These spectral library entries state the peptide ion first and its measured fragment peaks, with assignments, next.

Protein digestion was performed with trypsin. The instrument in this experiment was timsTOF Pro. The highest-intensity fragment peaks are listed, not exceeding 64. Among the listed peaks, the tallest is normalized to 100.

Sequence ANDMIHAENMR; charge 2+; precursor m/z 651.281
(247.104 6)
(301.112 47) b3
(302.110 6)
(352.558 6)
(359.287 6)
(371.096 6)
(379.172 5) y6++
(415.145 6)
(420.195 6) y3
(421.209 6)
(423.123 5)
(432.153 18) b4
(433.150 6)
(464.198 6)
(507.253 8)
(507.756 8)
(541.223 6)
(541.286 5)
(545.231 7) b5
(545.767 7)
(546.785 5)
(549.236 26) y4
(552.653 5)
(558.747 9) y9++
(559.737 7)
(577.757 10)
(578.777 9)
(598.179 6)
(598.253 7)
(603.258 6) y5-NH3
(604.249 7)
(616.212 6)
(617.270 7)
(620.273 54) y5
(621.244 7)
(621.749 9)
(637.253 7)
(642.778 15) p-NH3++
(643.263 6)
(655.296 9)
(682.280 6) b6
(692.296 6)
(722.352 10)
(733.339 6)
(736.344 5)
(755.368 5)
(755.386 6)
(757.331 100) y6
(758.308 8)
(759.334 11)
(765.326 7)
(776.381 6)
(777.372 6)
(803.441 8)
(862.447 6)
(870.396 6)
(870.417 34) y7
(871.432 10)
(918.466 5)
(963.490 6)
(1001.453 11) y8
(1055.523 8)
(1099.466 6) y9-NH3
(1100.445 6)
Conf.: 99%